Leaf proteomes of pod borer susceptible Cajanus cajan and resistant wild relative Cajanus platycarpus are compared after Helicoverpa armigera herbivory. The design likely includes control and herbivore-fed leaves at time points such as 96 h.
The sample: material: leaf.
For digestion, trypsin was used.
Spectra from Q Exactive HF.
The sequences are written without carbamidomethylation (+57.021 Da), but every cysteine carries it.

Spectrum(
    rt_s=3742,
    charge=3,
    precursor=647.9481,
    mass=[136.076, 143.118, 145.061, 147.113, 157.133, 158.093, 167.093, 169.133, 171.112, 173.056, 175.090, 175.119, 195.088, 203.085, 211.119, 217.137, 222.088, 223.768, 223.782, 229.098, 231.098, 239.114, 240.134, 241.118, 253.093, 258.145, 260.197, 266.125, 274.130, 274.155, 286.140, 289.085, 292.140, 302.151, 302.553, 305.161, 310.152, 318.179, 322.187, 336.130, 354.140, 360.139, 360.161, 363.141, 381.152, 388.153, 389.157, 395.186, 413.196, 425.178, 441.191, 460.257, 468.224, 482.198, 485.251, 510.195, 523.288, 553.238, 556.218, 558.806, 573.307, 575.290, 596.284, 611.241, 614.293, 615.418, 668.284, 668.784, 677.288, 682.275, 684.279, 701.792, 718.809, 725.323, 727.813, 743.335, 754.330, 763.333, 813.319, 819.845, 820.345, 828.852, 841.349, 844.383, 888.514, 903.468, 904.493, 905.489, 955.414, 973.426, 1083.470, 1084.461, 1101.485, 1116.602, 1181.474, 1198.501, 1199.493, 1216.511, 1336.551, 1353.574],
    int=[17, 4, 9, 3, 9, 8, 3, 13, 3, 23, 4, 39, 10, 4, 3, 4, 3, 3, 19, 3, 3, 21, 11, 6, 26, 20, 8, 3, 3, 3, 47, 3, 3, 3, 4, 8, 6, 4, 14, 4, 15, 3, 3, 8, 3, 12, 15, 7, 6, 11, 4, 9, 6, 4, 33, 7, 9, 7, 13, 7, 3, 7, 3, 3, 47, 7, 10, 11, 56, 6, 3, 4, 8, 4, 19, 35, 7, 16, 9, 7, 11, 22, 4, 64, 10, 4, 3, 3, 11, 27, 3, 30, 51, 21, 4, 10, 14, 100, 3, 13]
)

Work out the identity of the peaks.
y(1) (175.119) | y(2) (322.187) | y(3) (485.251) | y(4) (614.293) | y(5) (743.335) | y(6) (844.383) | y(7) (973.426) | y(8) (1101.485) | y(9) (1216.511) | y(10) (1353.574) | y(10)^2 (677.288) | y(11)^2 (727.813) | y(12)^2 (763.333) | y(13)^2 (828.852) | b(2) (173.056) | b(3) (286.140) | b(8) (841.349) | b(11) (1199.493) | y(1)-NH3 (158.093) | y(2)-NH3 (305.161) | y(3)-NH3 (468.224) | y(4)-H2O (596.284) | y(5)-H2O (725.323) | y(7)-H2O (955.414) | y(8)-H2O (1083.470) | y(8)-NH3 (1084.461) | y(9)-H2O (1198.501) | y(10)-NH3 (1336.551) | y(10)-H2O^2 (668.284) | y(11)-H2O^2 (718.809) | y(12)-H2O^2 (754.330) | y(13)-H2O^2 (819.845) | y(13)-NH3^2 (820.345) | a(2) (145.061) | a(3) (258.145) | GL-CO internal (143.118) | GL internal (171.112) | MA-CO internal (175.090) | MA internal (203.085) | TH-CO internal (211.119) | ET internal (231.098) | TH internal (239.114) | HD internal (253.093) | ATH-H2O internal (292.140) | GLM internal (302.151) | ATH internal (310.152) | THD-H2O internal (336.130) | THD internal (354.140) | ETE internal (360.139) | HDQ internal (381.152) | ATHD internal (425.178) | MATH internal (441.191) | THDQ internal (482.198) | HDQE internal (510.195) | immonium Y (136.076) | y(10)-H2O^2 iso1 (668.784)

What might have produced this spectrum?
DGLMATHDQETEEYFR
How sure: 0.99
Alternatives: none

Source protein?
Phospholipase D (KK1_003054, A0A151SPP5), residues 199 to 214.

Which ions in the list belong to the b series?
b2, b3, b8 and b11.

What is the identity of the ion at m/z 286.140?
The signal at m/z 286.140 corresponds to b(3), namely the first 3 residues (DGL), charge 1+.

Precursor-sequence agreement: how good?
Calculated m/z 647.9476 implies an error of +0.7 ppm.